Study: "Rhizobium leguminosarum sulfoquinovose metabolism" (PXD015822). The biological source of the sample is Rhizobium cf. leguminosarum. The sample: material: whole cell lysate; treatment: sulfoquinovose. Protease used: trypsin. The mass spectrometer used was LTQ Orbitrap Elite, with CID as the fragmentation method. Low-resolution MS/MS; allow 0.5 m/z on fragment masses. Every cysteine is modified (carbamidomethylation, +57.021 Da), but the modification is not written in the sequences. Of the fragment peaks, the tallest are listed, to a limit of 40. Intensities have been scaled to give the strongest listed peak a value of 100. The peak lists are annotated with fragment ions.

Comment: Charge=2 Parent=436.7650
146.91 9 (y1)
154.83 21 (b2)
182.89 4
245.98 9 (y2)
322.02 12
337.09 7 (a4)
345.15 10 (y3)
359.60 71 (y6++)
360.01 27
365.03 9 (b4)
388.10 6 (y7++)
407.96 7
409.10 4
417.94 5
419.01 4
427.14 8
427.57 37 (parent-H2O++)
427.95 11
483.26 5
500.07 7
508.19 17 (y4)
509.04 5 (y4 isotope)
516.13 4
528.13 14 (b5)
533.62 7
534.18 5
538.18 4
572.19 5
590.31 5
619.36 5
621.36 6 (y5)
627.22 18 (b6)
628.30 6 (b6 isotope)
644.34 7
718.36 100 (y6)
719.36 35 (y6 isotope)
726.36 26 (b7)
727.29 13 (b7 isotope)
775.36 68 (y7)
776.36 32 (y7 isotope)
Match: PGPLYVVK - 0.99
Modified residues: none; Intensity explained: 79%; Bonds covered: 7 of 7; Stretches of unproven order: none